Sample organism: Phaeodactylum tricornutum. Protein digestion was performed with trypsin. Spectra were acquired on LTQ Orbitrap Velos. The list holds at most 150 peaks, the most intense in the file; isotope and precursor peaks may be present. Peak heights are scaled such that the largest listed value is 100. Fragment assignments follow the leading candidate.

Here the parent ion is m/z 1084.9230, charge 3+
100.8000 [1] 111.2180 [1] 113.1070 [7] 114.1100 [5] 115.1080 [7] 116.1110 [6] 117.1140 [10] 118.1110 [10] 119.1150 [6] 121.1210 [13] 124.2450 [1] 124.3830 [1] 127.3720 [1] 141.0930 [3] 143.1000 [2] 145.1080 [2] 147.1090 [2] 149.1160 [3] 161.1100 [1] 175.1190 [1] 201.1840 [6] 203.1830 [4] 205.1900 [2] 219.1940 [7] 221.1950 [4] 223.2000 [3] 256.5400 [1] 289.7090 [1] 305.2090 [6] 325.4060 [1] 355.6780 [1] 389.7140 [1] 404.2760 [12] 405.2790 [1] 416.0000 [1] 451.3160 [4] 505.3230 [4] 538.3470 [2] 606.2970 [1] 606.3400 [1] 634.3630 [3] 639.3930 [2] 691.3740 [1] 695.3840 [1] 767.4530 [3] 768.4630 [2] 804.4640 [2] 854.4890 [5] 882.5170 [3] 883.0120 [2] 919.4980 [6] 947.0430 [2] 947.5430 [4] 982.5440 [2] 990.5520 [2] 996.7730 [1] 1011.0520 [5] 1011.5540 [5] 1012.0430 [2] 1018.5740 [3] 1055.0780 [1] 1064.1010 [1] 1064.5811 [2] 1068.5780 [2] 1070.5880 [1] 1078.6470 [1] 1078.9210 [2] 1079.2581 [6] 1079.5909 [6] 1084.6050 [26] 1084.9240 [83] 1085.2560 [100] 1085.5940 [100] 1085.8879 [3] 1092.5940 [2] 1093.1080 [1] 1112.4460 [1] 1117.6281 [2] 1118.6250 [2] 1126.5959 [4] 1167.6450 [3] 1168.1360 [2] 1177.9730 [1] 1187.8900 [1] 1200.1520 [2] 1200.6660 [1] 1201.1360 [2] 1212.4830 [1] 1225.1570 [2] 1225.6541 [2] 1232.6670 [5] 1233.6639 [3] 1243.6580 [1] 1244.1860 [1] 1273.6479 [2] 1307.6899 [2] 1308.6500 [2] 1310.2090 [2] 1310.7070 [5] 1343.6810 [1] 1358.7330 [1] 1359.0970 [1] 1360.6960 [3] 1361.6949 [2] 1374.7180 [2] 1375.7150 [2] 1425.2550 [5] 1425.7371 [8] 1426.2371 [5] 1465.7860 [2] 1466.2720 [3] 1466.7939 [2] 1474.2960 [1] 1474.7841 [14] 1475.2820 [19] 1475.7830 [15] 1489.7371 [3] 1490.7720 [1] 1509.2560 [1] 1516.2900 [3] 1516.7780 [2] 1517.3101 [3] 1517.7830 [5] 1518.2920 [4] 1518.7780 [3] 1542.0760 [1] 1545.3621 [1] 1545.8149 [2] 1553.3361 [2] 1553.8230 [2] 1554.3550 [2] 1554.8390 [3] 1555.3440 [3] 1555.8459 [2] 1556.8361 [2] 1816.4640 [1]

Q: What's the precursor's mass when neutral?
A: A neutral mass of 3251.747 Da follows from (m/z − 1.00728) × 3.

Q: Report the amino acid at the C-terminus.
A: It is lysine (K).

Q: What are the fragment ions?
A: 113.1070 tag reporter, 114.1100 tag reporter, 115.1080 tag reporter, 116.1110 tag reporter, 117.1140 tag reporter, 118.1110 tag reporter, 119.1150 tag reporter, 121.1210 tag reporter, 305.2090 cleaved tag, 404.2760 b1, 405.2790 b1 M+1, 451.3160 y1, 505.3230 b2, 538.3470 y2, 634.3630 b3, 639.3930 y3, 767.4530 y5, 768.4630 y5 M+1, 804.4640 b5, 854.4890 y6, 882.5170 b11++, 883.0120 b11++ M+1, 919.4980 b6, 947.0430 b12++, 947.5430 b12++ M+1, 982.5440 y7, 990.5520 b13++, 1011.0520 y14++, 1011.5540 y14++ M+1, 1018.5740 b7, 1055.0780 b14-H2O++, 1064.1010 b14++, 1068.5780 y15++, 1078.9210 precursor-H2O+++, 1079.2581 precursor-NH3+++, 1079.5909 precursor-NH3+++ M+1, 1084.9240 precursor+++, 1085.2560 precursor+++ M+1, 1085.5940 precursor+++ M+2, 1092.5940 b15++, 1117.6281 b8, 1118.6250 b8 M+1, 1126.5959 y9, 1167.6450 y17++, 1200.1520 b17++, 1225.1570 y18++, 1225.6541 y18++ M+1, 1232.6670 b9, 1233.6639 b9 M+1, 1243.6580 b18++, 1273.6479 y10, 1307.6899 b20++, 1310.2090 y20++, 1310.7070 y20++ M+1, 1343.6810 y11-NH3, 1360.6960 y11, 1361.6949 y11 M+1, 1374.7180 y21++, 1425.2550 y22++, 1489.7371 y12

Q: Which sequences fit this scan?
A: (+304.21)-VTEGLDVVDK(+304.21)VESFGSQSGATSK(+304.21) (very high)

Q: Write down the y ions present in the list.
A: y1, y2, y3, y5, y6, y7, y9, y10, y11, y12, y14, y15, y17, y18, y20, y21 and y22.

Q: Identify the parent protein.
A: Peptidyl-prolyl cis-trans isomerase (PHATRDRAFT_34933, B7FX39), residues 132 to 154.